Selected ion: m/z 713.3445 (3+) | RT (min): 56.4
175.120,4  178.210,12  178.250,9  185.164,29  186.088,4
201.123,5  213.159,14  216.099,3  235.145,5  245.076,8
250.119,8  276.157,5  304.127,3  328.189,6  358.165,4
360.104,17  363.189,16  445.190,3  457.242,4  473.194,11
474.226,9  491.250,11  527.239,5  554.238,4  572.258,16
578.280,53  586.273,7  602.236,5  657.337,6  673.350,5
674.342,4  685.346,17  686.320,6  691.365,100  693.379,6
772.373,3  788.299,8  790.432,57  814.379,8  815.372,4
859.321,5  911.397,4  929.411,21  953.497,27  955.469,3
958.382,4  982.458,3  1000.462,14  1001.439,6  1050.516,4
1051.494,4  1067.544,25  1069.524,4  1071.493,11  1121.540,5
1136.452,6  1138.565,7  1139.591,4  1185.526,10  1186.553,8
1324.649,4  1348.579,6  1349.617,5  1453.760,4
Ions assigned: 276.157 y2 | 363.189 y3 | 491.250 y4 | 578.280 y5 | 691.365 y6 | 790.432 y7 | 953.497 y8 | 1067.544 y9 | 1138.565 y10 | 1324.649 y12 | 213.159 b2 | 328.189 b3 | 572.258 b5 | 685.346 b6 | 814.379 b7 | 929.411 b8 | 1000.462 b9 | 1071.493 b10 | 1185.526 b11 | 1348.579 b12 | 474.226 y4-17 | 673.350 y6-18 | 674.342 y6-17 | 1050.516 y9-17 | 1121.540 y10-17 | 554.238 b5-18 | 911.397 b8-18 | 185.164 a2 | 186.088 int. AN | 201.123 int. LS | 216.099 int. SQ | 245.076 int. DE | 358.165 int. EDI | 360.104 int. DED | 473.194 int. DEDI
Candidate peptides:
1. LVDEDIEDAANYVLSQSEK	secure, 99%
Modifications: none | Molecular formula: C91H144N22O37 | Matched intensity: 78% | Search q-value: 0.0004 | Observed mass: 2137.012 Da | Order taken from the database: L1-V2, E4-D5, E18-K19

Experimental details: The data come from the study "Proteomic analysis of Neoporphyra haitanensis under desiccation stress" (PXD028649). Sample organism: Pyropia haitanensis. The sample: material: thalli; treatment: desiccation to 5% relative water content. Digest: trypsin. MS instrument: Orbitrap Fusion Lumos | fragmentation: HCD.